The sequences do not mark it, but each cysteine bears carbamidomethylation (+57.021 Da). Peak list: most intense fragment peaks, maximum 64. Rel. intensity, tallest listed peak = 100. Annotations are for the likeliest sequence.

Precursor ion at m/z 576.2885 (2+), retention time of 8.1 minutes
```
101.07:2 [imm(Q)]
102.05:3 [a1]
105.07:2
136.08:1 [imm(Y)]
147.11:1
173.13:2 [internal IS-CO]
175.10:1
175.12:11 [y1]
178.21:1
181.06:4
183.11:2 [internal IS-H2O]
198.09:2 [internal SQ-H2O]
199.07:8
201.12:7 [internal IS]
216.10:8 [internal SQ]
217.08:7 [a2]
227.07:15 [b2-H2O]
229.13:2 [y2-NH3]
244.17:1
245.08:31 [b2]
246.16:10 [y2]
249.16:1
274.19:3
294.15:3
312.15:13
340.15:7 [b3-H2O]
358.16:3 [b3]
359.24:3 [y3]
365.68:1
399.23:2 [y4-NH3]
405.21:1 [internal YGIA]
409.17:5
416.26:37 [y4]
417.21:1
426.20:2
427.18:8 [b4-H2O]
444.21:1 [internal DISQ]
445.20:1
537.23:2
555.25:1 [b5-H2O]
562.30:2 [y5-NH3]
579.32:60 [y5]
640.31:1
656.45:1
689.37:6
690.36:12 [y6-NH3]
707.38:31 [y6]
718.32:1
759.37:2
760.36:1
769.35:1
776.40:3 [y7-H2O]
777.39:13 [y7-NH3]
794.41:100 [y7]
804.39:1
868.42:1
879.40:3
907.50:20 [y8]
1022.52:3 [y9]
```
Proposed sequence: EDISQYGIAR
Estimated confidence: 99%
Not ruled out: none
Monoisotopic mass: 1150.5619 Da; Intensity explained: 85%; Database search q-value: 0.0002; Neutral mass: 1150.562 Da; Order not shown by the fragments: none

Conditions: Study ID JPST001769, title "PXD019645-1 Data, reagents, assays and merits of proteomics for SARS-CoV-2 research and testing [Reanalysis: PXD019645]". Digest: trypsin. Measurements were performed with Orbitrap Fusion Lumos as the instrument.